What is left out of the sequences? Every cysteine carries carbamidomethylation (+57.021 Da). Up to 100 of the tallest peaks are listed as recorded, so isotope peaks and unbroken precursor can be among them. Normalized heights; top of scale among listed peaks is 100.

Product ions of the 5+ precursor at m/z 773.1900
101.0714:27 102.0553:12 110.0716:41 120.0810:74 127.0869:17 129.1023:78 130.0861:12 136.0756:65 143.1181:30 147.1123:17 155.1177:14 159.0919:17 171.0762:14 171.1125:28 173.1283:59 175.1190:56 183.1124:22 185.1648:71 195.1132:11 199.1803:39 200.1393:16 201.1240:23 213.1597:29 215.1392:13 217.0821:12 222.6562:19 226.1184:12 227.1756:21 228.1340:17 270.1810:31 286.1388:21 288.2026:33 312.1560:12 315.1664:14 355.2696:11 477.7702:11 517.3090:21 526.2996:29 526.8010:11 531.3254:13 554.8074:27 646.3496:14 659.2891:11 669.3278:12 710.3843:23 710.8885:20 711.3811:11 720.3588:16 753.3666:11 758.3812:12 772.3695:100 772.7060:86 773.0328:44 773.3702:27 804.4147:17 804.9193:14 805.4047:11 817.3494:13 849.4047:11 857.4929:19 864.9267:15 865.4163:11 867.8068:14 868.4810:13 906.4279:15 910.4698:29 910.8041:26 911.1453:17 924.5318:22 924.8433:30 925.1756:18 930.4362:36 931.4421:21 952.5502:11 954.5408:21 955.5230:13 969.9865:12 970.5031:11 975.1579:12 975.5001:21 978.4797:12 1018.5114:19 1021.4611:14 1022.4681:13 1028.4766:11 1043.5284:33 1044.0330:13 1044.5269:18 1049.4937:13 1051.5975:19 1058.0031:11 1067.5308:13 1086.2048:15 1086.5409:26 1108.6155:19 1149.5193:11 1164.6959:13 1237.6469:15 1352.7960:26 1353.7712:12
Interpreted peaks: 175.12 = y1; 531.33 = y4; 646.35 = y5; 864.93 = y14++; 969.99 = y16++; 1043.53 = y17++; 910.47 = y22+++; 975.16 = y24+++; 1086.20 = y27+++; 227.18 = b2; 1067.53 = b18++; 315.17 = y5-NH3++; 906.43 = y7-H2O; 758.38 = b13-H2O++; 199.18 = a2; 102.06 = immonium E; 110.07 = immonium H; 120.08 = immonium F; 136.08 = immonium Y; 910.80 = y22+++ isotope; 911.15 = y22+++ 2nd isotope; 975.50 = y24+++ isotope; 1044.03 = y17++ isotope; 1044.53 = y17++ 2nd isotope; 1086.54 = y27+++ isotope
Putative peptide: ILTDYGFEGHPFRKDFPLSGYVELRYDDEVKR
Certainty: 90%
PTMs: none
Molecular formula: C178H261N45O52
Intensity explained: 28%
From protein: NADH dehydrogenase [ubiquinone] iron-sulfur protein 3, mitochondrial (NDUFS3, O75489)
Protein's organism: Homo sapiens
Precursor neutral mass: 3860.914 Da
Stretches of unproven order: T3-Y5, G6-E8, G9-H10, P11-D15, P17-L18, S19-D27, E29-K31

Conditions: Material from Homo sapiens was analysed. Experimental condition: material: peripheral blood mononuclear cells; treatment: inflammatory stimulation; extract: cytoplasmic protein fraction; method: Q Exactive, shotgun LC-MS/MS. The protease here was trypsin. Fragmentation mode: HCD.